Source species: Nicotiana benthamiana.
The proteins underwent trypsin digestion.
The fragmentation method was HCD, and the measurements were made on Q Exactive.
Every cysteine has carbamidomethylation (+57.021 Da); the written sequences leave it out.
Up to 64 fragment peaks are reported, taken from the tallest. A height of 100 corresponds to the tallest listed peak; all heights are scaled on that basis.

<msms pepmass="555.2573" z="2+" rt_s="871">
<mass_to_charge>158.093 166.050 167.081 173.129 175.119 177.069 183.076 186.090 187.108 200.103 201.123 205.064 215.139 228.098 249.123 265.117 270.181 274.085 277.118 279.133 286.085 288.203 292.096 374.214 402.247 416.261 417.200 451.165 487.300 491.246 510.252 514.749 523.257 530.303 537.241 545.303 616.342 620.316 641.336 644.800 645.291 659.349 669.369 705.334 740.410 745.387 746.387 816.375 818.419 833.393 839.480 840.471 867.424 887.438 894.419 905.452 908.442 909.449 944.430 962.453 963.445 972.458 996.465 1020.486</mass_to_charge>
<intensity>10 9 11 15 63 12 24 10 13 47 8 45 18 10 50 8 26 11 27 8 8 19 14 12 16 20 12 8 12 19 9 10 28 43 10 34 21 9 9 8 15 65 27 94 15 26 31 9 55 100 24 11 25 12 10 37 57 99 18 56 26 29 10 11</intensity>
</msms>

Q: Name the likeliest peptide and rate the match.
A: M[+15.9949]GSLCEQIR (confidence 99%)

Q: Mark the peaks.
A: {"175.119": "y1", "288.203": "y2", "416.261": "y3", "545.303": "y4", "705.334": "y5", "818.419": "y6", "905.452": "y7", "205.064": "b2", "292.096": "b3", "158.093": "y1-NH3", "887.438": "y7-H2O", "228.098": "b3-CH4SO", "274.085": "b3-H2O", "177.069": "a2", "523.257": "precursor-CH4SO(2+)"}
Probable co-eluting peptide: AQYEEIAQR (2+), giving b2 200.103, y3 374.214, y4 487.300, y5 616.342, y6 745.387, y7 908.442